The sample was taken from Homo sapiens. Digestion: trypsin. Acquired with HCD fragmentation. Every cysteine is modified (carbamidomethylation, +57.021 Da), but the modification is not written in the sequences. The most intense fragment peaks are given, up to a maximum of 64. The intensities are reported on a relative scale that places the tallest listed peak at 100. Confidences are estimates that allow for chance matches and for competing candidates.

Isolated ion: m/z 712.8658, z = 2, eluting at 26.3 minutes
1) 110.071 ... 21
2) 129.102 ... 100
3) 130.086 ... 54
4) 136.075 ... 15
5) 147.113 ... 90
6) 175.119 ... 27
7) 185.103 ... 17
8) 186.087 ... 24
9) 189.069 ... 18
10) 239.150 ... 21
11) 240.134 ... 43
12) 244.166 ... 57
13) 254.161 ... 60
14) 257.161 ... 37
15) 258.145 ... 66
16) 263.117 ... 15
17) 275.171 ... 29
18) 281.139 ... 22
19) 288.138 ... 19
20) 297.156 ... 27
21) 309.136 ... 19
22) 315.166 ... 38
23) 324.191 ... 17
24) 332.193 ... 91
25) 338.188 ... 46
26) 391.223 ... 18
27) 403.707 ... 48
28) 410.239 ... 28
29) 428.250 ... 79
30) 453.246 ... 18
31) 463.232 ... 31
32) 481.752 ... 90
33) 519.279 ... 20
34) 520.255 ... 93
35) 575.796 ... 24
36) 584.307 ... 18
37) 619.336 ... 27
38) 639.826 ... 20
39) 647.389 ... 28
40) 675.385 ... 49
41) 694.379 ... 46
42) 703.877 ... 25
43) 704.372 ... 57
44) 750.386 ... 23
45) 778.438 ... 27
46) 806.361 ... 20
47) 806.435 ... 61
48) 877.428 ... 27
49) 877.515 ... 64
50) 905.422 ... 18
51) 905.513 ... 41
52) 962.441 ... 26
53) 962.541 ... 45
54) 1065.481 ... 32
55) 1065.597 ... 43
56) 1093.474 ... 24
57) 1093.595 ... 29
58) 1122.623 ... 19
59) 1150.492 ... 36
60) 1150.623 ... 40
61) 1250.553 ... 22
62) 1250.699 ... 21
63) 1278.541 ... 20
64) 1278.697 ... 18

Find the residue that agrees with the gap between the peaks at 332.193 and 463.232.
The observed gap, 131.039, agrees with the residue mass of methionine (M), 131.040.

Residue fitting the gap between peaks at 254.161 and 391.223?
For a gap of 137.062, the match is histidine (H), with residue mass 137.059.

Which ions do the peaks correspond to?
{"110.071": "imm(H)", "129.102": "y1-18", "130.086": "y1-17", "147.113": "y1", "254.161": "b2", "257.161": "y2-18", "258.145": "y2-17", "275.171": "y2", "288.138": "internal GVM", "315.166": "y3-17", "332.193": "y3", "338.188": "b6^2", "391.223": "b3", "403.707": "b7^2", "453.246": "b8^2", "463.232": "y4", "481.752": "b9^2", "519.279": "b4", "520.255": "y5"}

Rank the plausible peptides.
1. PRHQGVMVGMGQK, 0.99